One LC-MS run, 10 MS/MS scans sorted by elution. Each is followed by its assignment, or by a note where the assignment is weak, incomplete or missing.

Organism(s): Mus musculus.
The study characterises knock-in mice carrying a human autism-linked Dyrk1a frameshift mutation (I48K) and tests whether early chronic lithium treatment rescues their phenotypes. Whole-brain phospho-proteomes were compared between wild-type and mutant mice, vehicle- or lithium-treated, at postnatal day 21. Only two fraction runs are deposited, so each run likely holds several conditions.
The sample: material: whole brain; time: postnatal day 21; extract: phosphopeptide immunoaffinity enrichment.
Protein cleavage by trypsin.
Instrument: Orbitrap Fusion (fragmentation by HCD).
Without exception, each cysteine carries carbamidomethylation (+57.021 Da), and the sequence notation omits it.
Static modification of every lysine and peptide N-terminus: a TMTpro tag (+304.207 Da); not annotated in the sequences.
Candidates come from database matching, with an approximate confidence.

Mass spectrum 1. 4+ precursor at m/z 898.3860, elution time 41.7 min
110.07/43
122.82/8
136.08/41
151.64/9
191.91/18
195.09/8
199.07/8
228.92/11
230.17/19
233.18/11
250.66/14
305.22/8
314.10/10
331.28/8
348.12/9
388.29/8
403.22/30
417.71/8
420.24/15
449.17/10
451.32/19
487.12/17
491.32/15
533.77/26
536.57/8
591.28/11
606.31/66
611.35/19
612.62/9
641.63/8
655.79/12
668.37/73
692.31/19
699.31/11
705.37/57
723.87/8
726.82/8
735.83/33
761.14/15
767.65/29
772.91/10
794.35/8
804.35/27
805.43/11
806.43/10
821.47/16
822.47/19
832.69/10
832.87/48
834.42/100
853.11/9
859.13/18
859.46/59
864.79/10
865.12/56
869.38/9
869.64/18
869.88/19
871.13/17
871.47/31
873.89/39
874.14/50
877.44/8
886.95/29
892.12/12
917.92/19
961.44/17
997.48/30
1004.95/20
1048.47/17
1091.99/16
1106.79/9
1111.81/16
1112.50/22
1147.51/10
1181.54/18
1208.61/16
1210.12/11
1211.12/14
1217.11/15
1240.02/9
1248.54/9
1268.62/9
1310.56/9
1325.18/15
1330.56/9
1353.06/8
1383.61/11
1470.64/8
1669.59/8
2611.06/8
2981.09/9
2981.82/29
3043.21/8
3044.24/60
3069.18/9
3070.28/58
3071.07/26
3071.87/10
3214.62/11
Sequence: DADVEYDS[+79.9663]ESSSSGLGHSSDDSSSHGCK, 0.95
Molecular formula: C128[13C]14H219N36[15N]4O64PS; Monoisotopic mass: 3589.4921 Da; Protein's organism: Mus musculus; Observed mass: 3589.515 Da
Peak annotations:
110.07,imm H
136.08,imm Y
195.09,internal GH
305.22,whole tag
403.22,y4²⁺
420.24,b1
451.32,y1
533.77,y7²⁺
536.57,y12³⁺
591.28,y8²⁺
606.31,b3
611.35,y2
668.37,y3
692.31,y10²⁺
699.31,y18³⁺
705.37,b4
726.82,y11-H2O²⁺
735.83,y11²⁺
804.35,y12²⁺
805.43,y4
806.43,a5
832.87,y13²⁺
834.42,b5
873.89,precursor-H3PO4⁴⁺
874.14,precursor-H3PO4⁴⁺ isotope
917.92,y15²⁺
961.44,y16²⁺
997.48,b6
1004.95,y17²⁺
1048.47,y18²⁺
1091.99,y19²⁺
1112.50,b7
1147.51,y20-H2O²⁺
1248.54,y22-H3PO4²⁺
1310.56,b9-H3PO4
1383.61,y10
1470.64,y11

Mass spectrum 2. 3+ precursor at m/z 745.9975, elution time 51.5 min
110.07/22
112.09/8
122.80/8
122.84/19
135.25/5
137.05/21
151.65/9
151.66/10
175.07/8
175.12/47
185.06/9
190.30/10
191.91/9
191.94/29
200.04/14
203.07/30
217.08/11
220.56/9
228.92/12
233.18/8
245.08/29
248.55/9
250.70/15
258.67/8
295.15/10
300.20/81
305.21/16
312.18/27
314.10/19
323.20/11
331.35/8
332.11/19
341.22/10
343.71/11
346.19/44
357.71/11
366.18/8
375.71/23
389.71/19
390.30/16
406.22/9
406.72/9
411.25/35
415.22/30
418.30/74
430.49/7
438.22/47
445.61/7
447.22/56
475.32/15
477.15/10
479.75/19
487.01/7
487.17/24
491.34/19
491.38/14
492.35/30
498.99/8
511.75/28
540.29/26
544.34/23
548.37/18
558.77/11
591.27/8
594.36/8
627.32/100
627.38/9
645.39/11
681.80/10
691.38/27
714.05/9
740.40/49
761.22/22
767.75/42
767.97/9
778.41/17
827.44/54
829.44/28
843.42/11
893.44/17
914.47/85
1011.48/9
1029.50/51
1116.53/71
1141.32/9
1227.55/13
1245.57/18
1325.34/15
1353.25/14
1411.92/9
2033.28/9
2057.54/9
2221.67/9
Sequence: IGS[+79.9663]M[+15.9949]SDESDSSLSEVHR, 0.80; else IGSM[+15.9949]S[+79.9663]DESDSSLSEVHR, 0.20
Positional isomers that this scan does not fully resolve.
Protein's organism: Mus musculus; Observed mass: 2234.971 Da
Peak annotations (top candidate):
110.07,imm H
112.09,imm R-NH3
175.07,internal SS
175.12,y1
185.06,internal SD-H2O
203.07,internal SD
217.08,internal ES
245.08,internal DE
295.15,y2-NH3
305.21,whole tag
312.18,y2
314.10,internal SDE-H2O
332.11,internal SDE
390.30,a1
411.25,y3
418.30,b1
475.32,b2
540.29,y4
544.34,b3-H3PO4
558.77,y10²⁺
627.32,y5
691.38,b4-H3PO4
740.40,y6
778.41,b5-H3PO4
827.44,y7
893.44,b6-H3PO4
914.47,y8
1011.48,y9-H2O
1029.50,y9
1116.53,y10
1227.55,y11-H2O
1245.57,y11

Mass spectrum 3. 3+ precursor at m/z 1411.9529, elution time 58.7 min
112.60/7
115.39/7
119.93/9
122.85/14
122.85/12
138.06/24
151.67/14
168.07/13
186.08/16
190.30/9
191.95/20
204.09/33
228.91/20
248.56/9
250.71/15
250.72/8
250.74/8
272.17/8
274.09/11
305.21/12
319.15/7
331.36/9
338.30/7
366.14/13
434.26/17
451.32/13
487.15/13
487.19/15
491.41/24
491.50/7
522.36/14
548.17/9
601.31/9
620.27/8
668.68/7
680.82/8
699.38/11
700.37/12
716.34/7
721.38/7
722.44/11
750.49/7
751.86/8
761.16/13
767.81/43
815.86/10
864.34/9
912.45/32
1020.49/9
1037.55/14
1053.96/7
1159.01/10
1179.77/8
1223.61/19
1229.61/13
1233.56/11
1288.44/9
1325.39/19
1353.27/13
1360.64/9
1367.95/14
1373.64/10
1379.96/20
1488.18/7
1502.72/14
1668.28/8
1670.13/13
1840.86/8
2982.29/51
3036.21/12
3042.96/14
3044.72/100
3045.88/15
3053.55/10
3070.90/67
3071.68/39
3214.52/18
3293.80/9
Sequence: EGAHTSGASEEAAAGSSESGSTLQPPSADS[+79.9663]T[+79.9663]PDVNQSPR, 0.35; else EGAHTSGASEEAAAGSSESGSTLQPPS[+79.9663]ADST[+79.9663]PDVNQSPR, 0.20; else EGAHTSGASEEAAAGSSESGSTLQPPS[+79.9663]ADS[+79.9663]TPDVNQSPR, 0.05
Positional isomers that this scan does not fully resolve.
Observed mass: 4232.837 Da
Peak annotations (top candidate):
272.17,y2
305.21,whole tag
434.26,b1
601.31,y5
680.82,b11²⁺
699.38,b4
700.37,y6
716.34,b12²⁺
751.86,b13²⁺
864.34,y15²⁺
912.45,y8
1360.64,b11
1502.72,b13

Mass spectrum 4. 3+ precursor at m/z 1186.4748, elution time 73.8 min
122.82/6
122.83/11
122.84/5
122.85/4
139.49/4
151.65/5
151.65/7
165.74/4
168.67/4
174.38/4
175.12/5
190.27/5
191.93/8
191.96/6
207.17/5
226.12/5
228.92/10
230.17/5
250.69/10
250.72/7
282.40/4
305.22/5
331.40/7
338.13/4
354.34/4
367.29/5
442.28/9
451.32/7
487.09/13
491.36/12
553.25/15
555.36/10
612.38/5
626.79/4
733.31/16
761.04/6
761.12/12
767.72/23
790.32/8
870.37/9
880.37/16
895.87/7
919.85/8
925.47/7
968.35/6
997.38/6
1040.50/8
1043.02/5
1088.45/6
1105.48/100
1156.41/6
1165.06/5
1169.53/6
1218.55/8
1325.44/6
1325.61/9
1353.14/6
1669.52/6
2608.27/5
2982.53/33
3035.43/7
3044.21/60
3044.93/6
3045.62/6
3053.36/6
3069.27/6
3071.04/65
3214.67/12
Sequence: HLGS[+79.9663]EDDET[+79.9663]NDEESSTEIPQFSSCSHR, 0.95
Molecular formula: C131[13C]7H212N38[15N]2O64P2S; Monoisotopic mass: 3556.3936 Da; Protein's organism: Mus musculus; Observed mass: 3556.403 Da
Peak annotations:
175.12,y1
305.22,whole tag
442.28,b1
553.25,y9²⁺
555.36,b2
612.38,b3
733.31,y6
790.32,b11-H3PO4²⁺
880.37,y7
925.47,b6-H3PO4
968.35,b13²⁺
1040.50,b7-H3PO4
1088.45,y9-NH3
1105.48,y9
1169.53,b8-H3PO4

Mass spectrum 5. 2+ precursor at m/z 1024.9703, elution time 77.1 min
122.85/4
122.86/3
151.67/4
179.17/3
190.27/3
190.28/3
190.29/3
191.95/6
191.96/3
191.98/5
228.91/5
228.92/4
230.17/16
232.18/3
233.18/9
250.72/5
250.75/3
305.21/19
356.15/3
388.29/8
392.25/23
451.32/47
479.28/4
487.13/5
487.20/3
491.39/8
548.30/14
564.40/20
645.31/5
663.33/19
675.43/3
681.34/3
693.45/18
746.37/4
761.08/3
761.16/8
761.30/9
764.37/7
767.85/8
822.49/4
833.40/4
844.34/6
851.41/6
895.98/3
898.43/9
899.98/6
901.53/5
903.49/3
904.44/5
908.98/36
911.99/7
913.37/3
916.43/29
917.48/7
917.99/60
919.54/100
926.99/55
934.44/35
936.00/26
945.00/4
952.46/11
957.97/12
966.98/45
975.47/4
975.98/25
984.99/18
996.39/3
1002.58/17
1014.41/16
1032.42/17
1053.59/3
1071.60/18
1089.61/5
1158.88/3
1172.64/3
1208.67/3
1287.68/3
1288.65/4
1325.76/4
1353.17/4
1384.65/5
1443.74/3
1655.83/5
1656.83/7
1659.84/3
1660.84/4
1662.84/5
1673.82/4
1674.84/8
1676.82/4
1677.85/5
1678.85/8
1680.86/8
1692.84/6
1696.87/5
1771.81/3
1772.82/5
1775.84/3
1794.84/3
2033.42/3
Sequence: SSS[+79.9663]DTST[+79.9663]PEELK, 0.95
Molecular formula: C67[13C]14H137N15[15N]4O37P2; Monoisotopic mass: 2047.9249 Da; Observed mass: 2047.926 Da
Peak annotations:
305.21,whole tag
356.15,internal PEE
392.25,b1
451.32,y1
479.28,b2
548.30,b3-H3PO4
564.40,y2
663.33,b4-H3PO4
675.43,y3-H2O
693.45,y3
761.30,b4
764.37,b5-H3PO4
822.49,y4
844.34,b5-H2O
851.41,b6-H3PO4
901.53,y5-H2O
919.54,y5
975.98,precursor-H3PO4²⁺
1002.58,y6-H3PO4
1032.42,b7-H3PO4
1089.61,y7-H3PO4
1288.65,y8

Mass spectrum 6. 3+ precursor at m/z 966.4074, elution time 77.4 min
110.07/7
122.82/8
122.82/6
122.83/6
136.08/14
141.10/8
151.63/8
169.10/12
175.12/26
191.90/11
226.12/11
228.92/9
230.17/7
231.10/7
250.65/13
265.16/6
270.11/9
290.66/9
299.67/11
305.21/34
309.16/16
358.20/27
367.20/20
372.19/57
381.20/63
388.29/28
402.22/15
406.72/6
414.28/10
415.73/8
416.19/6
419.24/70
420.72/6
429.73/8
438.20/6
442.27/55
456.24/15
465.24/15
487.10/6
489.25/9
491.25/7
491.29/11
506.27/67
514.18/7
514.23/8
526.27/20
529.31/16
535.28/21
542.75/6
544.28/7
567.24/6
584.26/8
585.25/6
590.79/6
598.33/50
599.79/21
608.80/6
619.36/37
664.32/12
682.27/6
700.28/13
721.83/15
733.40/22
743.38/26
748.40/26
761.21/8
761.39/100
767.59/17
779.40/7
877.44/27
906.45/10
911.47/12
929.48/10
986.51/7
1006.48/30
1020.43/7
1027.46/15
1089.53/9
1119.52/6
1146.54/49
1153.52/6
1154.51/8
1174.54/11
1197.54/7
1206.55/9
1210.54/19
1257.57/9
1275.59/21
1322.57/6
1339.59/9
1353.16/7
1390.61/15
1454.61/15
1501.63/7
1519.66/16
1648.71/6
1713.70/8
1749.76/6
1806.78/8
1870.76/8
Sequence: HSS[+79.9663]YPAGTEEDEGM[+15.9949]EEELSPFR, 0.98
Molecular formula: C113[13C]7H179N28[15N]2O49PS; Monoisotopic mass: 2896.2071 Da; Protein's organism: Mus musculus; Observed mass: 2896.200 Da
Peak annotations:
110.07,imm H
136.08,imm Y
141.10,internal PA-CO
169.10,internal PA
175.12,y1
226.12,internal PAG
231.10,internal TE
265.16,b2²⁺
299.67,b3-H3PO4²⁺
305.21,whole tag
381.20,b4-H3PO4²⁺
402.22,y3-NH3
414.28,a1
419.24,y3
429.73,b5-H3PO4²⁺
442.27,b1
465.24,b6-H3PO4²⁺
489.25,y4-NH3
506.27,y4
514.23,b6²⁺
529.31,b2
542.75,b7²⁺
544.28,b8-H3PO4²⁺
584.26,b8-H2O²⁺
585.25,internal PAGTEE
598.33,b3-H3PO4
608.80,b9-H3PO4²⁺
619.36,y5
748.40,y6
761.39,b4-H3PO4
877.44,y7
929.48,b6-H3PO4
986.51,b7-H3PO4
1006.48,y8
1027.46,b6
1089.53,y9-CH4SO
1146.54,y10-CH4SO
1153.52,y9
1154.51,y9 isotope
1210.54,y10
1275.59,y11-CH4SO
1339.59,y11
1390.61,y12-CH4SO
1454.61,y12
1519.66,y13-CH4SO
1648.71,y14-CH4SO
1749.76,y15-CH4SO
1870.76,y16

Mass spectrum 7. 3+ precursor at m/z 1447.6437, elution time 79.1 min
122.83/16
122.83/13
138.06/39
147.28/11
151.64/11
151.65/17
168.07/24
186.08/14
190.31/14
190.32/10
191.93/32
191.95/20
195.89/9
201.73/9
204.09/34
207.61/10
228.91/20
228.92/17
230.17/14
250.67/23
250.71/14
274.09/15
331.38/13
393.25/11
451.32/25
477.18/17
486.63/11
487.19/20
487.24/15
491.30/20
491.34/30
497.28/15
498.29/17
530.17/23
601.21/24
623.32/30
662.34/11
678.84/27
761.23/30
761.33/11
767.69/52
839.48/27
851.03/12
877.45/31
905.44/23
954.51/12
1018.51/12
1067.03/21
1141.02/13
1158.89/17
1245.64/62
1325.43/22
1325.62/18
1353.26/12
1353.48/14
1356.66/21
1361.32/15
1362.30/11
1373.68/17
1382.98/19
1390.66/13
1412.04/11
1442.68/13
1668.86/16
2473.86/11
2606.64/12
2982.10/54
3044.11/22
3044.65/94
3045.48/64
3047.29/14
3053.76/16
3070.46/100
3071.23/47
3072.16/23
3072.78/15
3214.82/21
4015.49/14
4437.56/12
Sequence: GQNGEDLS[+79.9663]TGGAS[+79.9663]PSAEGEPM[+15.9949]SESLVQPGHDSEATK, 0.25; else GQNGEDLST[+79.9663]GGAS[+79.9663]PSAEGEPM[+15.9949]SESLVQPGHDSEATK, 0.10; else GQNGEDLS[+79.9663]TGGASPS[+79.9663]AEGEPM[+15.9949]SESLVQPGHDSEATK, 0.10
Positional isomers that this scan does not fully resolve.
Observed mass: 4339.909 Da
Peak annotations (top candidate):
451.32,y1
623.32,y9²⁺
678.84,y10-NH3²⁺
839.48,y5
905.44,b6
954.51,y6
1018.51,b7
1067.03,y17²⁺
1245.64,y9
1356.66,y10-NH3

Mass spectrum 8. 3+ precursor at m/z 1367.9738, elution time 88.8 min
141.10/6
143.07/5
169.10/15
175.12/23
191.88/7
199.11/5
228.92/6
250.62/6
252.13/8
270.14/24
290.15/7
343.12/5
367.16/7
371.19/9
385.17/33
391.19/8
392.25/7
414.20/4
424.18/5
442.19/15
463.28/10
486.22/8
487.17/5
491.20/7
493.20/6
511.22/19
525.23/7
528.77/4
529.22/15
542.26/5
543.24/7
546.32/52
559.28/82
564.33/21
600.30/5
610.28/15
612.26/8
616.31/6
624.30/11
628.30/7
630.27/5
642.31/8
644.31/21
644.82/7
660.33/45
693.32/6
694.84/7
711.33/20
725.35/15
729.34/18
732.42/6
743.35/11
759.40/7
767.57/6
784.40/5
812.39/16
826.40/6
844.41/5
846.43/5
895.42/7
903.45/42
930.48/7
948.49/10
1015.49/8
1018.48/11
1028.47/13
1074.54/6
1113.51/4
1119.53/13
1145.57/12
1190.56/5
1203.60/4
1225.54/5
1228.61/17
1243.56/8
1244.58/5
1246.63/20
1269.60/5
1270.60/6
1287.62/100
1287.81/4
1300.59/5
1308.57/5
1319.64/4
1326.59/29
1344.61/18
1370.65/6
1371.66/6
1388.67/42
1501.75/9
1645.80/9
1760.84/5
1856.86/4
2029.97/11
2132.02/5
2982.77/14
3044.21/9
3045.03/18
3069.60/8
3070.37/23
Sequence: SAT[+79.9663]PATDGSATPATDGSVTPATDGSITPATDGSVTPATDR, 0.85; else SATPAT[+79.9663]DGSATPATDGSVTPATDGSITPATDGSVTPATDR, 0.10
Positional isomers that this scan does not fully resolve.
Molecular formula: C159[13C]7H271N44[15N]2O72P; Monoisotopic mass: 4100.8872 Da; Protein's organism: Mus musculus; Observed mass: 4100.900 Da
Peak annotations (top candidate):
141.10,internal PA-CO
169.10,internal PA
175.12,y1
199.11,internal TP
252.13,internal PAT-H2O
270.14,internal PAT
290.15,y2
371.19,internal TPAT
385.17,internal PATD
391.19,y3
392.25,b1
442.19,internal PATDG
463.28,b2
529.22,internal PATDGS
542.26,y5-NH3
546.32,b3-H3PO4
559.28,y5
616.31,a3
642.31,y6-H2O
660.33,y6
694.84,y14²⁺
759.40,y7
784.40,a5
812.39,b5
846.43,y8
895.42,b6-H2O
903.45,y9
930.48,b7-H3PO4
1015.49,y21²⁺
1018.48,y10
1028.47,b7
1074.54,b9-H3PO4
1119.53,y11
1145.57,b10-H3PO4
1190.56,y12
1225.54,b10-H2O
1243.56,b10
1246.63,b11-H3PO4
1269.60,y13-H2O
1270.60,y13-NH3
1287.62,y13
1326.59,b11-H2O
1344.61,b11
1370.65,y14-H2O
1371.66,y14-H2O isotope
1388.67,y14
1501.75,y15
1645.80,y17
1760.84,y18
2029.97,y21

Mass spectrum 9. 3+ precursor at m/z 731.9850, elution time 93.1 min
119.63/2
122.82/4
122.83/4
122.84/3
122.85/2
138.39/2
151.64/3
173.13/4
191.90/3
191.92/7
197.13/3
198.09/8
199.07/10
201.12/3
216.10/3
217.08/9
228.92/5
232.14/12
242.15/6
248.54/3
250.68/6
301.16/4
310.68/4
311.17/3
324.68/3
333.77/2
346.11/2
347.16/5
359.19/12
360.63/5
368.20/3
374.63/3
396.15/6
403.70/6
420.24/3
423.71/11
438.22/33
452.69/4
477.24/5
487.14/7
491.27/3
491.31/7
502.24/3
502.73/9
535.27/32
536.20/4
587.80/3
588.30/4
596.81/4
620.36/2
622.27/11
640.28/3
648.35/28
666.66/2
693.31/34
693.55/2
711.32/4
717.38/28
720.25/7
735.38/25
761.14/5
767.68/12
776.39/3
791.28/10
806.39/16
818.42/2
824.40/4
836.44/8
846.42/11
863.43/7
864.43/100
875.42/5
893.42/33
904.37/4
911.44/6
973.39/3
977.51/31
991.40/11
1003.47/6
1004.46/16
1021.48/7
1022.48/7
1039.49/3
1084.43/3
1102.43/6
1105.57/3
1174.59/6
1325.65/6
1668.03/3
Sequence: DDISEIQSLAS[+79.9663]DHS[+79.9663]GR, 0.98
Molecular formula: C77[13C]7H139N23[15N]2O39P2; Monoisotopic mass: 2192.9313 Da; Protein's organism: Mus musculus; Observed mass: 2192.933 Da
Peak annotations:
173.13,internal IS-CO
198.09,internal QS-H2O
199.07,internal SE-H2O
201.12,internal IS
216.10,internal QS
217.08,internal SE
232.14,y2
242.15,internal IQ
301.16,y3-H3PO4
360.63,y6-H3PO4²⁺
396.15,y7-H3PO4²⁺
420.24,b1
438.22,y4-H3PO4
452.69,y8-H3PO4²⁺
535.27,b2
536.20,y4
620.36,a3
648.35,b3
717.38,b4-H2O
720.25,y6-H3PO4
735.38,b4
791.28,y7-H3PO4
836.44,a5
846.42,b5-H2O
864.43,b5
904.37,y8-H3PO4
973.39,b14-NH3²⁺
977.51,b6
991.40,y9-H3PO4
1105.57,b7
1174.59,b8-H2O

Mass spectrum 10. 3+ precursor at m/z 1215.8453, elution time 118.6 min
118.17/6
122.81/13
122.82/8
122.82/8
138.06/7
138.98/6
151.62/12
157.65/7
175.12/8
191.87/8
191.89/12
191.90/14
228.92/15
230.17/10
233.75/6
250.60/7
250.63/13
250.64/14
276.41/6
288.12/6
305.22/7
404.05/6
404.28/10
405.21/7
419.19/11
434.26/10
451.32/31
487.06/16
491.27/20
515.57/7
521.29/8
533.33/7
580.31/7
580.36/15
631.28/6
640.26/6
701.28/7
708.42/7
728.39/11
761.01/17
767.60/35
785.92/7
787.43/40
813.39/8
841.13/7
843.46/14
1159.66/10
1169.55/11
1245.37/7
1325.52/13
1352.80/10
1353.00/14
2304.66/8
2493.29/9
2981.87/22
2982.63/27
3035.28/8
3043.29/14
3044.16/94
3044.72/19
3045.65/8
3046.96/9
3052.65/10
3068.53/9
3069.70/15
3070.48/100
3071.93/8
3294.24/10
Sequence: VEM[+15.9949]MSEAALNGNGEDLNSY[+79.9663]DS[+79.9663]DDQEK, 0.20; else VEM[+15.9949]MSEAALNGNGEDLNS[+79.9663]YDS[+79.9663]DDQEK, 0.15; else VEMM[+15.9949]SEAALNGNGEDLNS[+79.9663]Y[+79.9663]DSDDQEK, 0.10; else VEM[+15.9949]MSEAALNGNGEDLNS[+79.9663]Y[+79.9663]DSDDQEK, 0.05
Positional isomers that this scan does not fully resolve.
Observed mass: 3644.514 Da
Peak annotations (top candidate):
305.22,whole tag
404.28,b1
451.32,y1
533.33,b2
580.36,y2
708.42,y3
1169.55,b8